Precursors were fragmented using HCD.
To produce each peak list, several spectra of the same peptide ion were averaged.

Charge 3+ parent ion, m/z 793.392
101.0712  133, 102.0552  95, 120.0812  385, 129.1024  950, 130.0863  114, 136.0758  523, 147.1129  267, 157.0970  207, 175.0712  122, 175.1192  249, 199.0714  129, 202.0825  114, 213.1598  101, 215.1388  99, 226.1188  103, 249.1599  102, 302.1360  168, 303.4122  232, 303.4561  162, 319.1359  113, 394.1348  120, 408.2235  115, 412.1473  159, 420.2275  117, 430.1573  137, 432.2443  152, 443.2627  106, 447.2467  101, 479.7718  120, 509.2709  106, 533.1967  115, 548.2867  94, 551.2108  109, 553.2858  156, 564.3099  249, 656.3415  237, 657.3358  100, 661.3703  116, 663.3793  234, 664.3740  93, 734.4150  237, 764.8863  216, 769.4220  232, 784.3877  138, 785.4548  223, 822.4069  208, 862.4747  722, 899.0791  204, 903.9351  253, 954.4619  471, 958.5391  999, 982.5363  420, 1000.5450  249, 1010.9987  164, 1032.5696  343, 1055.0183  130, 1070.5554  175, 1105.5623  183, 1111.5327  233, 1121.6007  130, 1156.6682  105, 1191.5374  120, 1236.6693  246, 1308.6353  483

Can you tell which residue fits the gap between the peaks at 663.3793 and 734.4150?
Taking the difference yields 71.0357, in agreement with alanine (A), residue mass 71.0371.

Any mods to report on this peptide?
No.

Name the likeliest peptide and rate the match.
GVGGSITYDYEGFGIGAAVSSSKR 0.99

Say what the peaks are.
  958.5391 y10-NH3
  129.1024 a2
  862.4747 y9
  136.0758 imm. Y
  954.4619 y18++
  120.0812 imm. F
  1032.5696 y11
  903.9351 y17++
  564.3099 y5
  175.1192 y1
  1236.6693 y13
  734.4150 y7
  663.3793 y6
  1111.5327 y22++
  764.8863 y15++
  822.4069 y16++
  157.0970 b2
  1010.9987 y19++
  175.0712 internal SS
  479.7718 y10-NH3++
  202.0825 internal GGS
  215.1388 internal IT
  102.0552 imm. E
  664.3740 y6 isotope

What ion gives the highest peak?
The signal at m/z 958.5391 corresponds to y10-NH3, namely the last 10 residues (IGAAVSSSKR), charge 1+ after loss of ammonia.